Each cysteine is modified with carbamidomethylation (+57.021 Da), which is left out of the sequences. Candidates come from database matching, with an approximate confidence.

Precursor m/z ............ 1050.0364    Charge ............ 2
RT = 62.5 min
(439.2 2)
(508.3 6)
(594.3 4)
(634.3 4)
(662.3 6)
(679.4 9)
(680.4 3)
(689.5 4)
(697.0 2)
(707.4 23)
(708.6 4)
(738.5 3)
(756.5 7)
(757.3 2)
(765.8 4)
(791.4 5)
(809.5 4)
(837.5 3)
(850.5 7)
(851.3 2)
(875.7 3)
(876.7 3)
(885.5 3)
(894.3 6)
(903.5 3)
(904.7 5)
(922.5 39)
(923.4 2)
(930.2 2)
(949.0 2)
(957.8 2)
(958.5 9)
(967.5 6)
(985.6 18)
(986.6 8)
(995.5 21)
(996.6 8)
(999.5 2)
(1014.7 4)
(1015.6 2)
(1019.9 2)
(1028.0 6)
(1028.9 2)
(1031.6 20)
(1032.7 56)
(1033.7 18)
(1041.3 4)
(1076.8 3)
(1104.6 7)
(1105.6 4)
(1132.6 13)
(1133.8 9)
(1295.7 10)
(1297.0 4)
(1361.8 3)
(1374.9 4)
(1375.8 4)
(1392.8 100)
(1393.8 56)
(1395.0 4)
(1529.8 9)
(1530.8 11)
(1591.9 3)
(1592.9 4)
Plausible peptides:
1) AIGASGLHPYHGTVTESFVR | very high
PTMs: none
Monoisotopic mass: 2098.0596 Da
Matched intensity: 53%
Backbone bonds with an ion: 10 of 19
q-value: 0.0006
From protein: Glycerophosphoryl diester phosphodiesterase (HNR31_000144, A0A7V9Z3I4)
Location: 176-195
Protein's organism: Thermaerobacillus caldiproteolyticus
Measured neutral mass: 2098.058 Da
Residues whose order the peaks leave open: I2-S5, G6-L7, G12-T13, T15-E16, S17-R20
Peak annotations: 439.2 b6-18 | 508.3 y4 | 679.4 a8 | 689.5 b8-18 | 697.0 y12^2 | 707.4 b8 | 708.6 b8+i | 738.5 y6 | 837.5 y7 | 850.5 y15^2 | 967.5 b10 | 995.5 y9 | 996.6 y9+i | 1014.7 y19^2 | 1104.6 b11 | 1105.6 b11+i | 1132.6 y10 | 1133.8 y10+i | 1295.7 y11 | 1361.8 b14 | 1392.8 y12 | 1393.8 y12+i | 1529.8 y13 | 1591.9 b16 | 1592.9 b16+i

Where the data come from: Sample origin: Thermaerobacillus caldiproteolyticus. Recorded for this sample: strain: 1A02591; material: culture supernatant (secretome); medium: casein medium (0.3% casein, 0.2% yeast extract, artificial seawater, pH 7.5); time: 12 h growth at 55°C; extract: TCA/acetone precipitated proteins, trypsin digest; genome: JAEILW000000000. Protein cleavage by trypsin. Acquisition details: instrument LTQ Orbitrap Elite, fragmentation CID. The fragment scans are low resolution (about ±0.5 m/z).